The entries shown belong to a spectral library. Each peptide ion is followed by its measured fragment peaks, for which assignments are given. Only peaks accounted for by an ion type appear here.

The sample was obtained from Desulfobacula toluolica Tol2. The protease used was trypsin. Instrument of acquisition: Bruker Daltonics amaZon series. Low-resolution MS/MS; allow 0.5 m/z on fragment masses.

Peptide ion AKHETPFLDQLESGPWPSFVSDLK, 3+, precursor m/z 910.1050
Masse 462.24 Int. 89 y4
Masse 466.28 Int. 39 b4
Masse 561.21 Int. 133 y5
Masse 567.21 Int. 150 b5
Masse 640.84 Int. 105 b11++
Masse 660.31 Int. 114 y12++
Masse 696.27 Int. 54 b12-H2O++
Masse 705.32 Int. 185 b12++
Masse 708.33 Int. 85 y6
Masse 748.85 Int. 227 b13++
Masse 768.36 Int. 105 b14-H2O++
Masse 777.09 Int. 829 b14++
Masse 781.18 Int. 78 y14++
Masse 795.48 Int. 68 y7
Masse 825.81 Int. 74 b15++
Masse 836.83 Int. 85 y15-NH3++ or y15-H2O++
Masse 845.51 Int. 193 y15++
Masse 892.47 Int. 610 y8
Masse 904.28 Int. 999 prec-H2O+++
Masse 918.83 Int. 85 b16++
Masse 1011.12 Int. 49 b18++
Masse 1078.60 Int. 90 y9
Masse 1081.84 Int. 165 y19++
Masse 1132.14 Int. 199 y20++
Masse 1134.56 Int. 153 b20++
Masse 1175.57 Int. 817 y10
Masse 1232.65 Int. 48 y11
Masse 1235.49 Int. 211 b22++
Masse 1409.74 Int. 44 b12
Masse 1448.78 Int. 121 y13
Masse 1553.69 Int. 64 b14
Masse 2168.01 Int. 216 b19
Masse 2529.22 Int. 190 y22
Certainty: 99%

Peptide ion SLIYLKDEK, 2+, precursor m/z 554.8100
Masse 129.05 Int. 27 y1-H2O
Masse 257.95 Int. 524 y2-H2O
Masse 275.99 Int. 517 y2
Masse 314.09 Int. 44 b3
Masse 391.09 Int. 88 y3
Masse 392.07 Int. 27 y3 13C
Masse 454.71 Int. 180 y7++
Masse 572.23 Int. 28 b5-H2O
Masse 590.22 Int. 52 b5
Masse 718.46 Int. 44 b6
Masse 833.47 Int. 999 b7
Masse 908.55 Int. 74 y7
Masse 962.61 Int. 33 b8
Certainty: 98%

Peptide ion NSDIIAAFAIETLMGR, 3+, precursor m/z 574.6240
Masse 231.95 Int. 746 y2
Masse 363.12 Int. 999 y3
Masse 410.18 Int. 61 y7++
Masse 416.81 Int. 27 b8++
Masse 430.15 Int. 42 b4
Masse 452.35 Int. 45 b9++
Masse 476.26 Int. 399 y4
Masse 499.75 Int. 29 b10-H2O++
Masse 508.71 Int. 123 b10++
Masse 510.26 Int. 32 y9-H2O++
Masse 519.35 Int. 29 y9++
Masse 543.29 Int. 106 b5
Masse 568.77 Int. 976 prec-H2O+++
Masse 614.32 Int. 30 b6
Masse 623.76 Int. 249 b12++
Masse 637.90 Int. 29 y12-H2O++
Masse 646.62 Int. 120 y12++
Masse 671.67 Int. 469 b13-H2O++
Masse 680.35 Int. 489 b13++
Masse 703.34 Int. 46 y13++
Masse 706.38 Int. 192 y6
Masse 745.94 Int. 678 b14++
Masse 774.37 Int. 37 b15++
Masse 819.41 Int. 40 y7
Masse 820.29 Int. 24 y7 13C
Masse 832.36 Int. 89 b8
Masse 903.43 Int. 138 b9
Masse 1016.59 Int. 28 b10
Certainty: 99%